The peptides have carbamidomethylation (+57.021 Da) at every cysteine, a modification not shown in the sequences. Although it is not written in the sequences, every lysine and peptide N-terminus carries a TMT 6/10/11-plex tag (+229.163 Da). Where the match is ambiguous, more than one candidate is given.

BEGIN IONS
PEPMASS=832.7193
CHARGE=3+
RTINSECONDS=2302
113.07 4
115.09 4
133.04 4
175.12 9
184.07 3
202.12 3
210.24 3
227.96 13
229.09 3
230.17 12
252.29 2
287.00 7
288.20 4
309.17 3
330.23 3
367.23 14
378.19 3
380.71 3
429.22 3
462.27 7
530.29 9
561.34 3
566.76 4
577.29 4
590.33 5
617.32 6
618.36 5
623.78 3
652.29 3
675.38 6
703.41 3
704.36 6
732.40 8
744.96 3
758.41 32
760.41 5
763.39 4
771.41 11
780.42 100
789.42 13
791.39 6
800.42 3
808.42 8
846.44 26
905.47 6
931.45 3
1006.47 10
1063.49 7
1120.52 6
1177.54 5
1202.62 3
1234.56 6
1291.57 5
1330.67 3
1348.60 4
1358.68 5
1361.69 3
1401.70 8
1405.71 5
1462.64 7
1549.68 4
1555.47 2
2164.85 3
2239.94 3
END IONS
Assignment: HYSSSRSGGGGGGGGCGGGGGVSSLR (fairly confident)
Monoisotopic mass: 2495.1523 Da; Intensity explained: 44%; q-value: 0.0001; Protein match: Keratin, type I cytoskeletal 10 (KRT10, P13645); Position in protein: 10-35; Species: Homo sapiens; Order not fixed by the main ion series: none
Peak assignments: imm(C(cam)) at 133.04; y1 at 175.12; internal GGGG at 229.09; tag ion at 230.17; y2 at 288.20; b3++ at 309.17; b1 at 367.23; y4 at 462.27; b2 at 530.29; y5 at 561.34; b3 at 617.32; y6 at 618.36; y7 at 675.38; b4 at 704.36; y8 at 732.40; a5 at 763.39; y9-H2O at 771.41; y9 at 789.42; b5 at 791.39; y10 at 846.44; y11 at 1006.47; y12 at 1063.49; y13 at 1120.52; y14 at 1177.54; y15 at 1234.56; y16 at 1291.57; y17 at 1348.60; y19 at 1462.64; y20 at 1549.68

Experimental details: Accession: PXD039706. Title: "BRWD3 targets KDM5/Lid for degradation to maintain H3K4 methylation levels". The sample is from Drosophila melanogaster. Recorded for this sample: material: embryos; time: 18-24 h after egg laying; extract: anti-HA immunoprecipitation; mixed conditions: BRWD3-HA IP and Oregon-R control IP, 3 replicates each. Digested with trypsin. Data were collected with HCD fragmentation on Orbitrap Fusion.